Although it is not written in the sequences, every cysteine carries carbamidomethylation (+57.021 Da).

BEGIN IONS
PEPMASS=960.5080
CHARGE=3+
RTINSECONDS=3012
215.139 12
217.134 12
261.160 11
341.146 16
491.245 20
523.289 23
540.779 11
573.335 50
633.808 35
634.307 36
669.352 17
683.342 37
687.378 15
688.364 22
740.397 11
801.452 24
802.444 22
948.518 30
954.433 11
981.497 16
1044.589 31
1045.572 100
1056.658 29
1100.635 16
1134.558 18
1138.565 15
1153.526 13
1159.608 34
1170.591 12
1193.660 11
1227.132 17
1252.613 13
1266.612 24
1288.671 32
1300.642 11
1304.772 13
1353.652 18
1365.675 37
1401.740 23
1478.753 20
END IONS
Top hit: LGDPAEYAHLAQVIIENPFLN[Deamidated]GEVIR (prob. 0.90)
PTMs: deamidation on N21 | Theoretical neutral mass: 2878.4865 Da | Share of listed intensity explained: 63% | Cleavages seen: 12 of 25 | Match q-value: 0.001 | Protein match: 3-hydroxyacyl-CoA dehydrogenase type-2 (HSD17B10, A0A8D1WB63) | Species: Sus scrofa | Neutral mass: 2878.502 Da | Order not fixed by the main ion series: L1-H9, L10-A11, G22-R26
Matched peaks: 261.160: FL internal | 341.146: ENP internal | 523.289: y9++ | 573.335: y5+ | 633.808: b12++ | 634.307: b12++ iso1 | 683.342: b13++ | 688.364: y6+ | 801.452: y7+ | 948.518: y8+ | 954.433: b9+ | 1045.572: y9+ | 1138.565: b11+ | 1159.608: y10+ | 1266.612: b12+ | 1288.671: y11+ | 1365.675: b13+ | 1401.740: y12+ | 1478.753: b14+

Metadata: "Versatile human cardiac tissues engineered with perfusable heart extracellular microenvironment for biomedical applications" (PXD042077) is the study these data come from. This sample is of Sus scrofa domesticus origin. Porcine hearts decellularized and processed to ECM hydrogel; bottom-up proteomics digestion; LC-MS/MS on Q Exactive HF. Protease used: trypsin. Instrument and fragmentation method: Q Exactive HF, HCD.